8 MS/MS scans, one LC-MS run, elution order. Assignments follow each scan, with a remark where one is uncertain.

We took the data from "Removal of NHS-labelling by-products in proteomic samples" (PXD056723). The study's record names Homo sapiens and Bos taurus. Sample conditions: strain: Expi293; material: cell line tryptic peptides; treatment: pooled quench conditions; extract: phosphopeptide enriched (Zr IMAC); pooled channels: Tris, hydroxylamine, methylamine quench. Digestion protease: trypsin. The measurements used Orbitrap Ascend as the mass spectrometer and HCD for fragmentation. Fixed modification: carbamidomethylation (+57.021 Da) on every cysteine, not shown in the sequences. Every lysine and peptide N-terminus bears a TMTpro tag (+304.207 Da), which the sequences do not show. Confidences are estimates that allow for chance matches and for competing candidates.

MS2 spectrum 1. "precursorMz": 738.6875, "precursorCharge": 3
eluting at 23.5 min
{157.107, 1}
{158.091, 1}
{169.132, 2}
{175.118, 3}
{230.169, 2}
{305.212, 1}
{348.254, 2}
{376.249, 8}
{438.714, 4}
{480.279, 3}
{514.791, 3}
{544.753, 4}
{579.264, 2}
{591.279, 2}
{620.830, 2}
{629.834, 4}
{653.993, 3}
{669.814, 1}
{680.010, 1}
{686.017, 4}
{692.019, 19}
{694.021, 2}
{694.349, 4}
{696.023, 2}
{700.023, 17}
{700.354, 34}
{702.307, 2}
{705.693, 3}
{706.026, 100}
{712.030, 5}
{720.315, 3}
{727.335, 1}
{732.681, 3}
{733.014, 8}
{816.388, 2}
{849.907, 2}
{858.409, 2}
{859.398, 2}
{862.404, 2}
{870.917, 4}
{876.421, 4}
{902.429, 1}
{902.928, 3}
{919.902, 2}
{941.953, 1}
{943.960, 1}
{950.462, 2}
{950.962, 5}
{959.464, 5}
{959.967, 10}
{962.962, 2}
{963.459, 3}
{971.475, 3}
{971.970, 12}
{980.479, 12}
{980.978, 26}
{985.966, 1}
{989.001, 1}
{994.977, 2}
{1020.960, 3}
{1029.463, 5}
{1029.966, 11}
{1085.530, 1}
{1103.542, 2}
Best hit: APVSGSRS[+79.9663]PDREASGSGGR
ID confidence: fairly confident
Not ruled out: none in contention
Interpreted peaks:
175.12 → y1
591.28 → y7
720.32 → y8
876.42 → y9
438.71 → y9^2+
544.75 → y11^2+
919.90 → y18^2+
376.25 → b1
480.28 → b7^2+
669.81 → b10^2+
157.11 → y1-H2O
158.09 → y1-NH3
702.31 → y8-H2O
858.41 → y9-H2O
859.40 → y9-NH3
579.26 → y12-H3PO4^2+
870.92 → y18-H3PO4^2+
514.79 → b8-H3PO4^2+
620.83 → b10-H3PO4^2+
971.48 → b18-H3PO4^2+
348.25 → a1
706.03 → p-H3PO4^3+
732.68 → p-H2O^3+
733.01 → p-NH3^3+
305.21 → whole tag

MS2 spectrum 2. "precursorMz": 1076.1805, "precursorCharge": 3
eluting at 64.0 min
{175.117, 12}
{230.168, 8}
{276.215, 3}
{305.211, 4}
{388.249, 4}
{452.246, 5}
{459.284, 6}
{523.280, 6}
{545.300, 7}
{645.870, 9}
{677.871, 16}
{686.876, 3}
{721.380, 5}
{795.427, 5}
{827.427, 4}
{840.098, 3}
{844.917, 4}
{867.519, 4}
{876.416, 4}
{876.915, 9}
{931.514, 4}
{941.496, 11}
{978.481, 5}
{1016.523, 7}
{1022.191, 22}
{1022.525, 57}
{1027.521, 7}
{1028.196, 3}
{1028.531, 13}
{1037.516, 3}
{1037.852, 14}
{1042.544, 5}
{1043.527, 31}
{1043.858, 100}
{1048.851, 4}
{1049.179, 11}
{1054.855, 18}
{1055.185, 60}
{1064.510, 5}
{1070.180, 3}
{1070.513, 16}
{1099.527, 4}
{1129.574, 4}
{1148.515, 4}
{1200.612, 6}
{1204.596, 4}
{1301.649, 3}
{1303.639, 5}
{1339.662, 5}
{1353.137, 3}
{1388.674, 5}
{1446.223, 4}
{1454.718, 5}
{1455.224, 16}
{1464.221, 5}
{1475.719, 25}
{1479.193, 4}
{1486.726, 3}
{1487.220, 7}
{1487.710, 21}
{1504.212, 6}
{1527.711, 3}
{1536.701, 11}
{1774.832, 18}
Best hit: M[+15.9949]APTPIPTRS[+79.9663]PSDSSTASTPVAEQIER
ID confidence: fairly confident
Not ruled out: none in contention
Interpreted peaks:
175.12 → y1
545.30 → y4
941.50 → y8
1042.54 → y9
1129.57 → y10
1200.61 → y11
1301.65 → y12
1475.72 → y14
1774.83 → y17
1148.52 → y21^2+
452.25 → b1
523.28 → b2
721.38 → b4
931.51 → b6
876.42 → b13^2+
1099.53 → y21-H3PO4^2+
1204.60 → y23-H3PO4^2+
1303.64 → y25-H3PO4^2+
459.28 → b2-CH4SO
867.52 → b6-CH4SO
677.87 → b10-H3PO4^2+
1043.53 → p-H3PO4^3+
1054.86 → p-CH4SO^3+
1070.18 → p-H2O^3+
1070.51 → p-NH3^3+
305.21 → whole tag
1043.86 → p-H3PO4^3+ isotope
1055.19 → p-CH4SO^3+ isotope

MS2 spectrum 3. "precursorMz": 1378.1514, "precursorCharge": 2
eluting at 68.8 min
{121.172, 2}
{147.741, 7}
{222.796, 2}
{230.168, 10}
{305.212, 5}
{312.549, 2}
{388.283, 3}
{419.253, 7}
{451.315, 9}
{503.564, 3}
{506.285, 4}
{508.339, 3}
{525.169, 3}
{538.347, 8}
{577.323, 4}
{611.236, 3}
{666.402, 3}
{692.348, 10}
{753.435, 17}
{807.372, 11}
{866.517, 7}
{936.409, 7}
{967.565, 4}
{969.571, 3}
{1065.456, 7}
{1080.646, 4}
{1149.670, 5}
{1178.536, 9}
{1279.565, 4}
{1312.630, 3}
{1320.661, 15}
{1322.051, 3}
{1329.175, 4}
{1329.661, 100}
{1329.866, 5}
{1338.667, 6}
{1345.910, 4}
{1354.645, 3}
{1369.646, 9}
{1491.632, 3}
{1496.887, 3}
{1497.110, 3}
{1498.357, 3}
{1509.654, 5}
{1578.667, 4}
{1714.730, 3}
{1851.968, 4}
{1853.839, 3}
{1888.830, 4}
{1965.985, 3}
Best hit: NSADDEELTNDS[+79.9663]LTLSQSK
ID confidence: confident
Not ruled out: none in contention
Interpreted peaks:
451.32 → y1
538.35 → y2
666.40 → y3
753.44 → y4
866.52 → y5
967.57 → y6
1080.65 → y7
419.25 → b1
506.29 → b2
577.32 → b3
692.35 → b4
807.37 → b5
936.41 → b6
1065.46 → b7
1178.54 → b8
1149.67 → y8-H3PO4
1965.99 → y15-H3PO4
1491.63 → b11-NH3
1369.65 → p-NH3^2+
305.21 → whole tag

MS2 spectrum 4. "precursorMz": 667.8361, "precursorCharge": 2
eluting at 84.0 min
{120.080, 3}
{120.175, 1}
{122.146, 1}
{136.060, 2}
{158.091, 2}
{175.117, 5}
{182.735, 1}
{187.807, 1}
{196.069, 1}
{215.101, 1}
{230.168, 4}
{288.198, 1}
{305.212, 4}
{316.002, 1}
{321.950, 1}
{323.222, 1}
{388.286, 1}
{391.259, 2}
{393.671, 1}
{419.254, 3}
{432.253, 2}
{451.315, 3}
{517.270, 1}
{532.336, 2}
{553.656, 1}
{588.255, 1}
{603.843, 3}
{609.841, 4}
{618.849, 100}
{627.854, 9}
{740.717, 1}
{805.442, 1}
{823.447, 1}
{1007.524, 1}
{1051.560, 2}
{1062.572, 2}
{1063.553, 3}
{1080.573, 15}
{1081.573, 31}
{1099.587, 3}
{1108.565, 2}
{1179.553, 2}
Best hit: NLFGS[+79.9663]GSLR
ID confidence: fairly confident
Not ruled out: NLFGSGS[+79.9663]LR [doubtful]
The doubt is over which residue is modified.
Interpreted peaks for the leading candidate:
175.12 → y1
288.20 → y2
432.25 → y4
419.25 → b1
532.34 → b2
158.09 → y1-NH3
805.44 → b5-H3PO4
1062.57 → b8-H3PO4
391.26 → a1
618.85 → p-H3PO4^2+
120.08 → immonium F
305.21 → whole tag

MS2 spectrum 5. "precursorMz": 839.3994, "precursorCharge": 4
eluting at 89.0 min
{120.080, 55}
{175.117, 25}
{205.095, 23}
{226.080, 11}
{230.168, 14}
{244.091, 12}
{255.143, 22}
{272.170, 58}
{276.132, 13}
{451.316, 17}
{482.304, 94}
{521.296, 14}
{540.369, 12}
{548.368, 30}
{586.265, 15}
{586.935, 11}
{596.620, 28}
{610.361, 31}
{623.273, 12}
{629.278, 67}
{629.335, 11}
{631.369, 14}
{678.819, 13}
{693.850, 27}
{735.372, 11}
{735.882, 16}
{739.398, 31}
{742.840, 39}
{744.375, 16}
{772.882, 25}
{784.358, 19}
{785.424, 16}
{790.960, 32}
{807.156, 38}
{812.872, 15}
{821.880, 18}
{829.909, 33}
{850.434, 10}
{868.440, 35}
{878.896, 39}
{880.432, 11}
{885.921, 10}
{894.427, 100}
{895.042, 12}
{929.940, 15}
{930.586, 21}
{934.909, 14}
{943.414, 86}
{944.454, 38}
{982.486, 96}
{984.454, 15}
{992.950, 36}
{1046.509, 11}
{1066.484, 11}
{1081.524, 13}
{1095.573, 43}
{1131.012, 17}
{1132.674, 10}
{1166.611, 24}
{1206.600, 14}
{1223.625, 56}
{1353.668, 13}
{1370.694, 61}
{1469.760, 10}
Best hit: VRHFS[+79.9663]QSEETGNEVFGALNEEQPLPR
ID confidence: fairly confident
Not ruled out: VRHFSQS[+79.9663]EETGNEVFGALNEEQPLPR [doubtful]
The doubt is over which residue is modified.
Interpreted peaks for the leading candidate:
175.12 → y1
272.17 → y2
482.30 → y4
610.36 → y5
739.40 → y6
868.44 → y7
982.49 → y8
1095.57 → y9
1166.61 → y10
1223.63 → y11
1370.69 → y12
1469.76 → y13
742.84 → b9^2+
821.88 → b11^2+
878.90 → b12^2+
586.27 → b12^3+
943.41 → b13^2+
629.28 → b13^3+
992.95 → b14^2+
1066.48 → b15^2+
255.14 → y2-NH3
850.43 → y7-H2O
1206.60 → y11-NH3
1353.67 → y12-NH3
521.30 → b6-H3PO4^2+
629.34 → b8-H3PO4^2+
693.85 → b9-H3PO4^2+
744.38 → b10-H3PO4^2+
784.36 → b10-H2O^2+
772.88 → b11-H3PO4^2+
812.87 → b11-H2O^2+
829.91 → b12-H3PO4^2+
894.43 → b13-H3PO4^2+
934.91 → b13-NH3^2+
1081.52 → b17-H3PO4^2+
205.10 → int(FG)
226.08 → int(NE-H2O)
244.09 → int(NE)
276.13 → int(FGA)
120.08 → immonium F

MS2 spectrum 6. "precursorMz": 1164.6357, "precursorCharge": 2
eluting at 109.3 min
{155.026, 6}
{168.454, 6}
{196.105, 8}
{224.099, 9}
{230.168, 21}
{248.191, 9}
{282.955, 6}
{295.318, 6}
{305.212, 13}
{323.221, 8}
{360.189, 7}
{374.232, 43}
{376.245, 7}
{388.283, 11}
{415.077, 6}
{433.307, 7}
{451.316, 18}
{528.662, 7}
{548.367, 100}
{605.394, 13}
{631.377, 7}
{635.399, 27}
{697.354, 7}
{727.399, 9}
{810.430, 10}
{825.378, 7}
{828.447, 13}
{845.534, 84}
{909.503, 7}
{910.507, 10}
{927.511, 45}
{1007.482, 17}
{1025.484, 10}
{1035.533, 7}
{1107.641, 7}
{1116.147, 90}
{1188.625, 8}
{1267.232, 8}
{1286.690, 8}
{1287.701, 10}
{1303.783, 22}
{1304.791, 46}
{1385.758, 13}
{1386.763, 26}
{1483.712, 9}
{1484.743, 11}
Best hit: S[+79.9663]PQQTVPYVVPLSPK
ID confidence: confident
Not ruled out: none in contention
Interpreted peaks:
451.32 → y1
548.37 → y2
635.40 → y3
845.53 → y5
1303.78 → y9
825.38 → b4
1025.48 → b6
433.31 → y1-H2O
727.40 → b4-H3PO4
828.45 → b5-H3PO4
927.51 → b6-H3PO4
1007.48 → b6-H2O
1286.69 → b9-H3PO4
1385.76 → b10-H3PO4
360.19 → int(VPY)
305.21 → whole tag
1287.70 → b9-H3PO4 isotope

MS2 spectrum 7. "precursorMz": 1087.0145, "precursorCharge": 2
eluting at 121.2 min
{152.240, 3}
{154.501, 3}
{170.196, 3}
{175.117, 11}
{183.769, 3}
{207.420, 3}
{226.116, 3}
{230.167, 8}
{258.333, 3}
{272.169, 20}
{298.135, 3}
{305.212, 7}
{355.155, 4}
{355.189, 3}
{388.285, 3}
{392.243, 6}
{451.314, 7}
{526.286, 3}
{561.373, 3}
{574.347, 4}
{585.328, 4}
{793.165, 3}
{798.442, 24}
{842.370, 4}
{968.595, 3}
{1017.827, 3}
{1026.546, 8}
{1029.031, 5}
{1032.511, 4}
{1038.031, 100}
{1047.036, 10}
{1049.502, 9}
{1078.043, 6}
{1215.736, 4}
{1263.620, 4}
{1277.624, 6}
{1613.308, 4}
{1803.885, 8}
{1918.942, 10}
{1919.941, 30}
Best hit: SLS[+79.9663]CLSDLDGGVALEPR
ID confidence: leaning
Not ruled out: SLSCLS[+79.9663]DLDGGVALEPR [doubtful]
The doubt is over which residue is modified.
Interpreted peaks for the leading candidate:
175.12 → y1
272.17 → y2
585.33 → y5
798.44 → y8
1026.55 → y10
392.24 → b1
574.35 → b3-H3PO4
1277.62 → b9-H3PO4
1803.89 → b15-H3PO4
1038.03 → p-H3PO4^2+
305.21 → whole tag

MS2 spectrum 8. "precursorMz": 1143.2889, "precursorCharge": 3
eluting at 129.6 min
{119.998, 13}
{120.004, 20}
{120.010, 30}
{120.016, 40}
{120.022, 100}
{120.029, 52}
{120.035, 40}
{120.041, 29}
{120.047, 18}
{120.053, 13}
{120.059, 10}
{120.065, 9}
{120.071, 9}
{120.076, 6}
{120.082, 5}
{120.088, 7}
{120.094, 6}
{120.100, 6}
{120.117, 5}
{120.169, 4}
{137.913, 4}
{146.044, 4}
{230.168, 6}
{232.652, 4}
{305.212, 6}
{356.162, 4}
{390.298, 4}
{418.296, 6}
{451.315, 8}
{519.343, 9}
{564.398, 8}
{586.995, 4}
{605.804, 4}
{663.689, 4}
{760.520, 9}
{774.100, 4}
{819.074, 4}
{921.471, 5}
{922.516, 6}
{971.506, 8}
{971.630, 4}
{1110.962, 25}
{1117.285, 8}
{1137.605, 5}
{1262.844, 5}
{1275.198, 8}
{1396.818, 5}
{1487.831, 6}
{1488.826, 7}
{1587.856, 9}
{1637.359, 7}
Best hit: LTPPS[+79.9663]PVRSEPQPAVPQELEMPVLK
ID confidence: leaning
Not ruled out: LTPPSPVRS[+79.9663]EPQPAVPQELEMPVLK [doubtful]
The doubt is over which residue is modified.
Interpreted peaks for the leading candidate:
451.32 → y1
564.40 → y2
760.52 → y4
1487.83 → y10
418.30 → b1
519.34 → b2
921.47 → b14^2+
390.30 → a1
1137.61 → p-NH3^3+
305.21 → whole tag
1488.83 → y10 isotope